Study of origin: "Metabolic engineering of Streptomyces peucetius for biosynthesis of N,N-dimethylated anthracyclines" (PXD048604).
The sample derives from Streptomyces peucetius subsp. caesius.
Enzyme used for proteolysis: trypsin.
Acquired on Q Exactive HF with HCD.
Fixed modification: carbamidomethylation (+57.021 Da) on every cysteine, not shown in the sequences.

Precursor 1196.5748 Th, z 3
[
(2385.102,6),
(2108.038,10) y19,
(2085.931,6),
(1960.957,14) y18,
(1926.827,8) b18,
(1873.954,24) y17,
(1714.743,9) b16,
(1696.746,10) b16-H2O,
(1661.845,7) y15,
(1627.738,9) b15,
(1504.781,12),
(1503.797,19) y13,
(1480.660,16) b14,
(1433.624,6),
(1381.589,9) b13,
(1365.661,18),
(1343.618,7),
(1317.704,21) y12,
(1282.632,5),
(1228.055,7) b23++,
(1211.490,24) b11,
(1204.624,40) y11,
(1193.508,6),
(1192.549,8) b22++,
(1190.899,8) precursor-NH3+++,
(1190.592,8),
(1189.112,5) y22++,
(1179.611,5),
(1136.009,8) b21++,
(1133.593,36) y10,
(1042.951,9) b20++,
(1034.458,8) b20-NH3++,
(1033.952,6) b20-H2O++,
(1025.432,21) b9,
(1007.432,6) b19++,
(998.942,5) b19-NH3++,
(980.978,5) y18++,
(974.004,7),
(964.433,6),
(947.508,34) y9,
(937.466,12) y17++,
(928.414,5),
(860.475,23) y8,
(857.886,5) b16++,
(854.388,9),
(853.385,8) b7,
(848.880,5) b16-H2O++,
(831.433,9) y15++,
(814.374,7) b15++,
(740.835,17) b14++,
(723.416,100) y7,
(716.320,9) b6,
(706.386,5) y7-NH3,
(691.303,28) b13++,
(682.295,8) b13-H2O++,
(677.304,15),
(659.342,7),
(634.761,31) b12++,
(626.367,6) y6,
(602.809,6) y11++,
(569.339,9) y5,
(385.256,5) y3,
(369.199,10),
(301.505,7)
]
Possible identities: {"EVDRSEHGDADGLVFSPDSAWIAWSHPGPSPLR": "50%", "EVDRSEHGDADGLVFSPDSAWLAWSHPGPSPLR": "50%"}
These differ only by I and L, which have the same mass.
Observed mass: 3586.703 Da